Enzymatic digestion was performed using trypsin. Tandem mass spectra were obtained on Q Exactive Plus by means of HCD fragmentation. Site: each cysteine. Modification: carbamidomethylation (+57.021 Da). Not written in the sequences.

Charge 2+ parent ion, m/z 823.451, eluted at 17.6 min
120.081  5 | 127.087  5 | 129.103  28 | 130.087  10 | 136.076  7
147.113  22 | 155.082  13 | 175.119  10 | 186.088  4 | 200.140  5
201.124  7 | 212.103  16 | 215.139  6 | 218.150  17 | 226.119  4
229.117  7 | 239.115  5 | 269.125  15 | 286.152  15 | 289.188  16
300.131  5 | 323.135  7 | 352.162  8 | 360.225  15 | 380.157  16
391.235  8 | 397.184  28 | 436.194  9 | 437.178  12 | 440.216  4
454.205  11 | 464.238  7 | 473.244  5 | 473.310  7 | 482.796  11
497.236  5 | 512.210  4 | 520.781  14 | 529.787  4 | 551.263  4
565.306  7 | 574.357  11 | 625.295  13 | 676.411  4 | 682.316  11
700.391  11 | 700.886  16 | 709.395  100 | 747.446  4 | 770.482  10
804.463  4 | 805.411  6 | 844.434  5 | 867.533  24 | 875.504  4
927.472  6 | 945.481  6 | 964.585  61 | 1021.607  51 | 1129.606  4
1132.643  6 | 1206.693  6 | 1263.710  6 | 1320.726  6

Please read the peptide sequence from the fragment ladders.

The precursor m/z of 823.451 at charge 2+ translates to a neutral mass of 1644.887 Da.

y series, read from the C-terminus, starting from water plus a proton (19.018):
y1 147.113: +128.095 = K
y2 218.150: +71.037 = A
y3 289.188: +71.038 = A
y4 360.225: +71.037 = A
y5 473.310: +113.085 = L/I
y6 574.357: +101.047 = T
y8 770.482: +196.125 = a gap that fits P + V (order open)
y9 867.533: +97.051 = P
y10 964.585: +97.052 = P
y11 1021.607: +57.022 = G
y13 1206.693: +185.086 = a gap that fits A + N, or G + Q (order open)
y14 1263.710: +57.017 = G
y15 1320.726: +57.016 = G
From the final y ion to the full peptide (MH+): 325.17 = a stretch of undetermined residues

From the N-terminus, the b series, with one proton (1.007) as its origin:
b2 229.117: +228.110 = a gap that fits D + L/I, or E + V, or M + P (order open)
b? 440.216: +211.099 = a gap that fits N + P (order open)
b? 497.236: +57.020 = G
b? 625.295: +128.059 = Q
b? 682.316: +57.021 = G

Joining the ladders at b 229.117 and y 1320.726: 97.06 = P

Putting the steps together: [gap 228.110]PGGGQGPP[gap 196.125]TLAAAK. This is not a full sequence. Any L could be I.

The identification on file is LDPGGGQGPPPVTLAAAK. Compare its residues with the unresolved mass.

- LD: calculated 228.111, observed 228.110
- PV: calculated 196.121, observed 196.125
The whole peptide comes to 1644.884 Da, against 1644.887 measured.

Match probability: 0.99
Fragment ions:
ion	m/z
y1	147.113
y2	218.150
y3	289.188
y4	360.225
y5	473.310
y6	574.357
y8	770.482
y9	867.533
y10	964.585
y10^2	482.796
y11	1021.607
y13	1206.693
y14	1263.710
y15	1320.726
y16^2	709.395
b2	229.117
b5	440.216
b6	497.236
b7	625.295
b8	682.316
y1-18	129.103
y1-17	130.087
y2-18	200.140
y12-17	1132.643
y16-18^2	700.391
y16-17^2	700.886
a2	201.124
internal PG-28	127.087
internal PG	155.082
internal GQ	186.088
internal PGG	212.103
internal TL	215.139
internal PGGG	269.125
internal GGGQ	300.131
internal PPPV	391.235
internal PGGGQ	397.184
internal PGGGQG	454.205